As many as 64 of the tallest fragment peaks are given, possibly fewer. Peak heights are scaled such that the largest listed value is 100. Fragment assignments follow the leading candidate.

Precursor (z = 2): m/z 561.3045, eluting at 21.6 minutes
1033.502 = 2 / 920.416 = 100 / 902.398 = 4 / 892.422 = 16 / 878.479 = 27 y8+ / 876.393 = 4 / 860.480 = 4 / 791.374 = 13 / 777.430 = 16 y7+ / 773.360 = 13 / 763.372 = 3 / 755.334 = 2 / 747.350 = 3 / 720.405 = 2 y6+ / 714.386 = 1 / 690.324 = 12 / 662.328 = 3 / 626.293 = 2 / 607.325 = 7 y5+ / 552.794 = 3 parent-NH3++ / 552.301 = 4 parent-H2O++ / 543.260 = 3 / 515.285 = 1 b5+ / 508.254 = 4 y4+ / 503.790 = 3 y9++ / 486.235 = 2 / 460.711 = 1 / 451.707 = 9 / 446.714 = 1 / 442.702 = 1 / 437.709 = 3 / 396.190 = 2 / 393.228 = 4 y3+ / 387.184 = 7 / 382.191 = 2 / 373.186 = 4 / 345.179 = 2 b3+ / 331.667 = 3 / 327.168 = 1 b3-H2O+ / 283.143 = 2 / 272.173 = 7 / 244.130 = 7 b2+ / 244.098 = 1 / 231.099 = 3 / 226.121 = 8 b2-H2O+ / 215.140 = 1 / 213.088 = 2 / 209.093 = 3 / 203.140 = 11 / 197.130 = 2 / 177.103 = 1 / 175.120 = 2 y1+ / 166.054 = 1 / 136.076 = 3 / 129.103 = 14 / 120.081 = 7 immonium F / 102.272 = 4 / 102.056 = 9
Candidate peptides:
1) DKTGLVDFAR, probability 99%
Chemical formula: C49H80N14O16; Precursor mass error: +6.0 ppm; Share of listed intensity explained: 26%; Cleavages seen: 8 of 9; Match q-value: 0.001; Observed mass: 1120.594 Da; Order not shown by the fragments: F8-A9

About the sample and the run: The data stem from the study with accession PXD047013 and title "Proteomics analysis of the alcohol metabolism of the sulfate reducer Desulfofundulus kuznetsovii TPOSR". The sample is from Desulfofundulus sp. TPOSR. The sample: strain: TPOSR (DSM 110707); genome: GCF_011393055.1; material: cells; treatment: methanol (20 mM) as electron donor; time: mid-exponential phase. enzyme=trypsin. Mass spectrometer Orbitrap Exploris 480, fragmentation HCD.